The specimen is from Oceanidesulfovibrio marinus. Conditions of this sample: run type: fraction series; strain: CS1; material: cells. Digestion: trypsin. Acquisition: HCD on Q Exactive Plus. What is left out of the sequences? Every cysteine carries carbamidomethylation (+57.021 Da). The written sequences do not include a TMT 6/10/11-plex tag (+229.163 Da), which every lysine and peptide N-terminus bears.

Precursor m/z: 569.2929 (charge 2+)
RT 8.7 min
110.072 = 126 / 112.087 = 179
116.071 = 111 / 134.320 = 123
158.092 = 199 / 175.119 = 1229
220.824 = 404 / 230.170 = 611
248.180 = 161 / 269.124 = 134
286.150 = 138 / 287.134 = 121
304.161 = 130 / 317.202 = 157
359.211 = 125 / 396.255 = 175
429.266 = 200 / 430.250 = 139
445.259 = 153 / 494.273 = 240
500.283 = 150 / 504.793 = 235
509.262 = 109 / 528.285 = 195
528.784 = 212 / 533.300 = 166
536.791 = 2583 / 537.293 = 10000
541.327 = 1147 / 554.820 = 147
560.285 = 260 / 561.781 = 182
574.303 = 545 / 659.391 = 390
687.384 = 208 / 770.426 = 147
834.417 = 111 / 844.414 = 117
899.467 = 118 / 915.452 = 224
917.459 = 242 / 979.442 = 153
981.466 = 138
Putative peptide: SQEIM[Oxidation]ER
Certainty: 0.90
Other candidates: nothing close
PTMs: oxidation on M5
Molecular formula: C43[13C]4H81N12[15N]O17S
Error: +1.2 ppm
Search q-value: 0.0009
Protein's organism: Oceanidesulfovibrio marinus
Interpreted peaks: 112.087 immonium R-NH3, 158.092 y1-NH3, 175.119 y1, 230.170 cleaved tag, 286.150 y2-H2O, 287.134 y2-NH3, 304.161 y2, 317.202 b1, 445.259 b2, 500.283 y4-CH4SO, 537.293 prec-CH4SO++, 560.285 prec-H2O++, 574.303 b3, 659.391 a4, 687.384 b4, 770.426 b5-CH4SO, 834.417 b5, 899.467 b6-CH4SO